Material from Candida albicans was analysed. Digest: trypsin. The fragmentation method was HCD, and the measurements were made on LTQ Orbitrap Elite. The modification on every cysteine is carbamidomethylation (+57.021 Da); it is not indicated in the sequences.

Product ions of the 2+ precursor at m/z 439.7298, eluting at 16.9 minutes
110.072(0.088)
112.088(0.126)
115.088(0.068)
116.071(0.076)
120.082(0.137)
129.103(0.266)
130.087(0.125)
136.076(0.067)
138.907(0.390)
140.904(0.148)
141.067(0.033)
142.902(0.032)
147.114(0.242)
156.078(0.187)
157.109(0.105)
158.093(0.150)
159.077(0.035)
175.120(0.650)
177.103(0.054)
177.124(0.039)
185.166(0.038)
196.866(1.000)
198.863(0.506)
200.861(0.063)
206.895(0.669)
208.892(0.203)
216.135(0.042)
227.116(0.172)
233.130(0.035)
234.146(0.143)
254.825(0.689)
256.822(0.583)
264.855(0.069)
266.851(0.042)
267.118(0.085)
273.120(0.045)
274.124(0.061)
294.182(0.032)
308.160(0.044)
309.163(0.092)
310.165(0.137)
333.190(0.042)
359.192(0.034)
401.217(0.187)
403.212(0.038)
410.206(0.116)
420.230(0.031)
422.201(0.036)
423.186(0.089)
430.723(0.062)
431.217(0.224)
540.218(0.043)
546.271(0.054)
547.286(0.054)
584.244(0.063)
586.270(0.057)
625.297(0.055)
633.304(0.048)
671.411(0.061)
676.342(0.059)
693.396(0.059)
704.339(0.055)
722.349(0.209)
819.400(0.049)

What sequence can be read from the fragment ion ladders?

Converting the precursor at m/z 439.7298 (2+) to neutral mass gives 877.445 Da.

y ladder as read from the C-terminus, with water plus a proton (19.018) as the base:
y1 175.120: +156.102 = R
y3 333.190: +158.070 = a gap that may be A + S, or G + T (this step gives no order)
y5 625.297: +292.107 = a gap that may be E + Y (this step gives no order)
y6 722.349: +97.052 = P
From the last y ion to the intact peptide (MH+): 156.10 = R

The b ladder begins at 1.007 (a proton) and is read from the N-terminus:
b? 546.271: +545.264 = an unread stretch
b? 633.304: +87.033 = S
b? 704.339: +71.035 = A
Remainder from the last b ion to MH+ minus water: 156.10 = R

So far the sequence reads RP{292.107}SAR, with masses in place of the unread parts.

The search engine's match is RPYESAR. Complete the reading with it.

292.107 = YE (calculated 292.106)
Total: 877.441 Da calculated, 877.445 Da from the precursor.

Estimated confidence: 99%
Ions assigned:
175.120	y_1
333.190	y_3
625.297	y_5
722.349	y_6
546.271	b_4
633.304	b_5
704.339	b_6
157.109	y_1-18
158.093	y_1-17
676.342	a_6
430.723	p-18^2
431.217	p-17^2
112.088	immonium R-17
136.076	immonium Y